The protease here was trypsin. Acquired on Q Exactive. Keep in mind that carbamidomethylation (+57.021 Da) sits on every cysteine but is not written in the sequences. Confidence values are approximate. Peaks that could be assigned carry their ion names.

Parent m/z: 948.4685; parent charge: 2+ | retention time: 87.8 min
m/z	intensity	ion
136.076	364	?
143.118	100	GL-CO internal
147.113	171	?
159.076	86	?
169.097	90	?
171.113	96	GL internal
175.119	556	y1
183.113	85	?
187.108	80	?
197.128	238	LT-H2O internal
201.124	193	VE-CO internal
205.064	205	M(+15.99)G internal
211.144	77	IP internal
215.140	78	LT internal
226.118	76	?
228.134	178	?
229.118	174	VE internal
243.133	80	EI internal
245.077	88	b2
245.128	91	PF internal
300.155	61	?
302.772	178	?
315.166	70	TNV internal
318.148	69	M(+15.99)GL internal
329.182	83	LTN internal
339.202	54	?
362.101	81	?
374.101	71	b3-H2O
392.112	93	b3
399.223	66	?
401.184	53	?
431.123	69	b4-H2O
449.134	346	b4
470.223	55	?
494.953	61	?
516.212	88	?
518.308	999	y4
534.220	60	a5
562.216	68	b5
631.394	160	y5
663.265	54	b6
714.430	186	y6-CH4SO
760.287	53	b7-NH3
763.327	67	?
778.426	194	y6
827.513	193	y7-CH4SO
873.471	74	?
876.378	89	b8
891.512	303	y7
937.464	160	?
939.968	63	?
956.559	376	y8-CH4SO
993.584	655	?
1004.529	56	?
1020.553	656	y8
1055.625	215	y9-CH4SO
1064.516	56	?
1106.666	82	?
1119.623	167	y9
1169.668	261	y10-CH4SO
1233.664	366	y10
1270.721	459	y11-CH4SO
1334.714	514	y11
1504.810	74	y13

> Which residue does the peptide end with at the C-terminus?
Arginine, R.

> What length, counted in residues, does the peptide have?
Its length is 16 residues.

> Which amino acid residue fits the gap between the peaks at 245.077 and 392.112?
The two peaks differ by 147.035; this matches methionine (M) with oxidation, residue mass 147.035.

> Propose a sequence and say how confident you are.
DEM(+15.99)GLTNVEIM(+15.99)IPFVR
Estimated confidence: secure

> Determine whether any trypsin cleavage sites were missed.
No missed sites.